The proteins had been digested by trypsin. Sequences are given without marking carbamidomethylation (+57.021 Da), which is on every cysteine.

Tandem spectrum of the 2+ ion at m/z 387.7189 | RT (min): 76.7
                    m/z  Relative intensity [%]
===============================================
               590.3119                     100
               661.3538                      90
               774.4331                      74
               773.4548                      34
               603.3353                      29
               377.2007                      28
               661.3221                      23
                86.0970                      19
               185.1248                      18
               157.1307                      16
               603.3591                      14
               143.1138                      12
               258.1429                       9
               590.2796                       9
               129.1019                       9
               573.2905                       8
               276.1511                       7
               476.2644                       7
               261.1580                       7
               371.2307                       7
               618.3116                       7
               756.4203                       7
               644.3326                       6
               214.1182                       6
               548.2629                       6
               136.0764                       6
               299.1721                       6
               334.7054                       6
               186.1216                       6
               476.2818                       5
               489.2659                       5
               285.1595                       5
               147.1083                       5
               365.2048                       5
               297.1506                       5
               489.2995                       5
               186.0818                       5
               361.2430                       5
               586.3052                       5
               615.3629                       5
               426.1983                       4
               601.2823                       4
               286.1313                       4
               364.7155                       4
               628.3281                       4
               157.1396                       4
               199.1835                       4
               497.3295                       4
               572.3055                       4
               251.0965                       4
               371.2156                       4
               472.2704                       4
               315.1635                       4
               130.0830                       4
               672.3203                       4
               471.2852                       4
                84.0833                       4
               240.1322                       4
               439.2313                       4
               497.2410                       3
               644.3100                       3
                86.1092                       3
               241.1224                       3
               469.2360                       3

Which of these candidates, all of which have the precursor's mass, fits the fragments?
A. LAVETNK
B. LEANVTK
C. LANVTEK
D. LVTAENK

The answer is C.

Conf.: 0.99
Annotated peaks: 276.1511 [y2]; 377.2007 [y3]; 476.2644 [y4]; 590.3119 [y5]; 661.3538 [y6]; 185.1248 [b2]; 299.1721 [b3]; 628.3281 [b6]; 129.1019 [y1-H2O]; 130.0830 [y1-NH3]; 258.1429 [y2-H2O]; 572.3055 [y5-H2O]; 573.2905 [y5-NH3]; 644.3326 [y6-NH3]; 157.1307 [a2]; 774.4331 [precursor]; 186.1216 [internal NV-CO]; 214.1182 [internal NV]; 315.1635 [internal NVT]; 86.0970 [imm. L/I]